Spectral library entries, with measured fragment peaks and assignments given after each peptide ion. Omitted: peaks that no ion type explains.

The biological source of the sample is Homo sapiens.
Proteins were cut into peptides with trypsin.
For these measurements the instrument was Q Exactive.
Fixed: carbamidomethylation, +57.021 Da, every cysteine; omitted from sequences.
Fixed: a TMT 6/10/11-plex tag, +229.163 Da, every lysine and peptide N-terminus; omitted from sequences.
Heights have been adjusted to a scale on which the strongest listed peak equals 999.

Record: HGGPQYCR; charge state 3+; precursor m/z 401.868
110.071 (999) immonium H
112.087 (51) immonium R-NH3
133.043 (179) immonium C(cam)
136.076 (238) immonium Y
155.081 (60) int. GP
158.092 (129) y1-NH3
175.119 (339) y1
184.118 (803) b1²⁺
212.629 (241) b2²⁺
226.118 (106) int. PQ
230.170 (891) cleaved tag
241.139 (127) b3²⁺
318.123 (301) y2-NH3
335.149 (216) y2
339.234 (139) a1
353.652 (61) y5-NH3²⁺
367.229 (264) b1
424.250 (370) b2
453.277 (171) a3
481.187 (77) y3-NH3
481.272 (931) b3
498.212 (409) y3
609.244 (564) y4-NH3
626.271 (280) y4
723.328 (90) y5
Est. probability: 99%

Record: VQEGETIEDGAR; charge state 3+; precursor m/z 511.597
112.087 (74) immonium R-NH3
158.092 (310) y1-NH3
159.076 (45) int. EG-CO
173.056 (58) int. DG
175.119 (603) y1
187.071 (117) int. EG
187.144 (311) int. TI-CO
197.128 (47) int. TI-H2O
215.139 (88) int. TI
229.129 (65) y2-NH3
230.170 (609) cleaved tag
246.156 (43) y2
286.150 (113) y3-NH3
301.243 (312) a1
303.177 (999) y3
329.238 (615) b1
401.177 (75) y4-NH3
418.204 (321) y4
429.301 (92) a2
457.296 (708) b2
529.236 (145) y5-H2O
547.246 (674) y5
558.344 (198) a3
586.339 (397) b3
643.360 (469) b4
660.331 (221) y6
744.408 (280) a5
761.377 (161) y7
772.402 (466) b5
845.452 (71) a6
855.440 (184) b6-H2O
873.449 (103) b6
Est. probability: 99%

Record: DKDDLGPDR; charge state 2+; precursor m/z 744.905
158.092 (88) y1-NH3
175.119 (567) y1
230.170 (999) cleaved tag
345.197 (91) b1
370.173 (70) y3-NH3
444.219 (75) y4
466.757 (82) b4²⁺
557.303 (511) y5
572.811 (58) y8²⁺
672.332 (183) y6
817.480 (123) b3
932.505 (236) b4
Est. probability: 98%

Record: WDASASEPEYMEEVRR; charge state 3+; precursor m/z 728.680
112.087 (123) immonium R-NH3
136.075 (473) immonium Y
158.092 (120) y1-NH3
159.091 (143) immonium W
175.118 (789) y1
230.169 (999) cleaved tag
390.165 (182) int. PEY
413.261 (106) y3-NH3
416.248 (154) b1
491.741 (99) y7²⁺
531.275 (600) b2
602.312 (348) b3
604.789 (192) y9²⁺
661.348 (107) a4
671.335 (342) b4-H2O
689.343 (473) b4
732.384 (130) a5
760.379 (402) b5
802.385 (133) y6-NH3
819.416 (154) y6
829.402 (267) b6-H2O
847.412 (286) b6
948.462 (120) a7
965.446 (175) y7-NH3
976.453 (234) b7
1191.548 (131) y9-NH3
Est. probability: 99%